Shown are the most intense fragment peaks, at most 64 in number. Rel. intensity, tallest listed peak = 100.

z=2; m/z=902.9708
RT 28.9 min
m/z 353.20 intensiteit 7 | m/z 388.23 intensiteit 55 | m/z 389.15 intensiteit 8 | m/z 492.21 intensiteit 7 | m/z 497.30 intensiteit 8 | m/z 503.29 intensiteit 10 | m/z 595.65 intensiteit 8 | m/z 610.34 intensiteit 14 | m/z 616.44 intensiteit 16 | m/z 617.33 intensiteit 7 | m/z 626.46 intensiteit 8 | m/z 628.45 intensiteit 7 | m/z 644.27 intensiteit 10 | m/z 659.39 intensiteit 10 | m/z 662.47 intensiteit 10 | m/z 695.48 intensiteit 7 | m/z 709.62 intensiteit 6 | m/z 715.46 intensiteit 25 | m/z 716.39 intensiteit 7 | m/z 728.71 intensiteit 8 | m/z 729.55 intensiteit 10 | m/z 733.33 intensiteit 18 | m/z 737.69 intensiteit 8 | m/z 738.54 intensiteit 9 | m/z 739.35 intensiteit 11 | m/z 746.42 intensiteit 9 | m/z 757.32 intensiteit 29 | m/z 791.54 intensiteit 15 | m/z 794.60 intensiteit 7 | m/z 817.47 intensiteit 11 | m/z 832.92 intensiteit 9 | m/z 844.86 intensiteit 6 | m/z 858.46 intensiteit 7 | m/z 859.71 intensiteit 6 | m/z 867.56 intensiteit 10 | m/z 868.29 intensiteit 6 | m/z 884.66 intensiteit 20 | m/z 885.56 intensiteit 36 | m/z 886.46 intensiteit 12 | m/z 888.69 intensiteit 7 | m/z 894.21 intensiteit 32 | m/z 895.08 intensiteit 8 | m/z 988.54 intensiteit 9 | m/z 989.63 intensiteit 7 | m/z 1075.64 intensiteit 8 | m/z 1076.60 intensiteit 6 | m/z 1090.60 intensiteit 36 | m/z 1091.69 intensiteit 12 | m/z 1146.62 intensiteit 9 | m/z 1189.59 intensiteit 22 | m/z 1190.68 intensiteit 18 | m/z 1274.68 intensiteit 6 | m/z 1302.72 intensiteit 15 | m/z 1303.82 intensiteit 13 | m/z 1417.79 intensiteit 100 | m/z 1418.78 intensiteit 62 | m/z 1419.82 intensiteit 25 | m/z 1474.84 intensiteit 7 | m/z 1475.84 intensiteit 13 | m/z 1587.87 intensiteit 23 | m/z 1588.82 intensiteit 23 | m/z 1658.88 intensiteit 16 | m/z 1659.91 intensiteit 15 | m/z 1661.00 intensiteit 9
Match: GSSLASRASSGEVLN[Deamidated]GLAK
Conf.: 98%
Elemental formula: C74H129N23O29 | Calculated monoisotopic mass: 1803.9327 Da | Backbone bonds with an ion: 10 of 18 | Protein match: Transketolase (tkt, P45694) | Location: 351-369 | Protein's organism: Bacillus subtilis | Measured neutral mass: 1803.927 Da | Residues whose order the peaks leave open: G1-A5, S6-R7, S10-E12, L14-N15
Assignments:
m/z 353.20 intensiteit 7 (unknown) | m/z 388.23 intensiteit 55 (y4) | m/z 389.15 intensiteit 8 (y4 13C) | m/z 492.21 intensiteit 7 (unknown) | m/z 497.30 intensiteit 8 (unknown) | m/z 503.29 intensiteit 10 (b6 or y5) | m/z 595.65 intensiteit 8 (unknown) | m/z 610.34 intensiteit 14 (unknown) | m/z 616.44 intensiteit 16 (y6) | m/z 617.33 intensiteit 7 (y6 13C) | m/z 626.46 intensiteit 8 (unknown) | m/z 628.45 intensiteit 7 (unknown) | m/z 644.27 intensiteit 10 (unknown) | m/z 659.39 intensiteit 10 (b7) | m/z 662.47 intensiteit 10 (unknown) | m/z 695.48 intensiteit 7 (y14 2+) | m/z 709.62 intensiteit 6 (b15 2+) | m/z 715.46 intensiteit 25 (y7) | m/z 716.39 intensiteit 7 (y7 13C) | m/z 728.71 intensiteit 8 (unknown) | m/z 729.55 intensiteit 10 (unknown) | m/z 733.33 intensiteit 18 (unknown) | m/z 737.69 intensiteit 8 (unknown) | m/z 738.54 intensiteit 9 (unknown) | m/z 739.35 intensiteit 11 (unknown) | m/z 746.42 intensiteit 9 (unknown) | m/z 757.32 intensiteit 29 (unknown) | m/z 791.54 intensiteit 15 (unknown) | m/z 794.60 intensiteit 7 (b17 2+) | m/z 817.47 intensiteit 11 (b9) | m/z 832.92 intensiteit 9 (unknown) | m/z 844.86 intensiteit 6 (unknown) | m/z 858.46 intensiteit 7 (unknown) | m/z 859.71 intensiteit 6 (unknown) | m/z 867.56 intensiteit 10 (unknown) | m/z 868.29 intensiteit 6 (unknown) | m/z 884.66 intensiteit 20 (unknown) | m/z 885.56 intensiteit 36 (unknown) | m/z 886.46 intensiteit 12 (unknown) | m/z 888.69 intensiteit 7 (unknown) | m/z 894.21 intensiteit 32 (parent-H2O 2+) | m/z 895.08 intensiteit 8 (unknown) | m/z 988.54 intensiteit 9 (y10) | m/z 989.63 intensiteit 7 (y10 13C) | m/z 1075.64 intensiteit 8 (y11) | m/z 1076.60 intensiteit 6 (y11 13C) | m/z 1090.60 intensiteit 36 (b12) | m/z 1091.69 intensiteit 12 (b12 13C) | m/z 1146.62 intensiteit 9 (y12) | m/z 1189.59 intensiteit 22 (b13) | m/z 1190.68 intensiteit 18 (b13 13C) | m/z 1274.68 intensiteit 6 (a14) | m/z 1302.72 intensiteit 15 (y13 or b14) | m/z 1303.82 intensiteit 13 (unknown) | m/z 1417.79 intensiteit 100 (b15) | m/z 1418.78 intensiteit 62 (b15 13C) | m/z 1419.82 intensiteit 25 (unknown) | m/z 1474.84 intensiteit 7 (b16) | m/z 1475.84 intensiteit 13 (unknown) | m/z 1587.87 intensiteit 23 (b17) | m/z 1588.82 intensiteit 23 (b17 13C) | m/z 1658.88 intensiteit 16 (b18) | m/z 1659.91 intensiteit 15 (b18 13C) | m/z 1661.00 intensiteit 9 (unknown)

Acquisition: The specimen is from Bacillus subtilis subsp. subtilis str. 168. The sample: strain: 168 trp+; material: cells (intracellular proteins); extract: Lys-C digest; method: LTQ Orbitrap Elite, CID. Tandem mass spectra were obtained by CID. Fragment m/z values are accurate only to about 0.5.